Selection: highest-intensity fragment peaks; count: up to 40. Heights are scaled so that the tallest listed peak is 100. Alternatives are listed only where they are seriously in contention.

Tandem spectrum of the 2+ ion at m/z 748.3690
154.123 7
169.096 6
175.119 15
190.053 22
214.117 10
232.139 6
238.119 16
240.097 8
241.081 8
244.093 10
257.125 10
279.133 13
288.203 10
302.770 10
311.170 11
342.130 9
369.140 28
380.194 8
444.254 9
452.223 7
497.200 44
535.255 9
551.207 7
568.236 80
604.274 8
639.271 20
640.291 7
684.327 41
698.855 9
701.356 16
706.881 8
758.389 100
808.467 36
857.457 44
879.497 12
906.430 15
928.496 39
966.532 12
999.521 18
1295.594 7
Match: (-17.03)-QEQQAAVGGGAAAAAGR
Match confidence: 99%
Other contenders: n/a
Modified residues: cyclisation to pyroglutamate on the N-terminus
Formula: C60H98N22O23
Monoisotopic mass: 1494.7175 Da
Share of listed intensity explained: 62%
Bond coverage: 8 of 16
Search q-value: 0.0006
Species: Chlamydomonas reinhardtii
Order not fixed by the main ion series: Q1-E2, G8-A15
Fragment assignments:
y10	758.389
b5	568.236
y11	857.457
b4	497.200
y16-NH3++	684.327
y12	928.496
b3	369.140
b6	639.271
y13	999.521
y1	175.119
int. QQ	257.125
int. VGG	214.117
b2	241.081
b5-NH3	551.207
y2	232.139

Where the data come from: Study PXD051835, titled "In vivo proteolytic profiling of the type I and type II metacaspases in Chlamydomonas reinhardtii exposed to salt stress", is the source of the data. The biological material was derived from Chlamydomonas reinhardtii. Cell lysis, protein N-termini and lysines butyrylated with light (wild type) or heavy 13C4 (mutant) NHS-butyrate, 1:1 mixing, ArgC-like trypsin digestion, SCX N-terminal peptide enrichment, methionine oxidation; nanoLC C18, Q Exactive HF DDA top-8. The sample: material: cells; extract: N-terminal peptides enriched by strong cation exchange; mix: wild type (light label) and metacaspase mutant (heavy label). Cleaved with trypsin. The mass spectrometer used was Q Exactive HF, with HCD as the fragmentation method.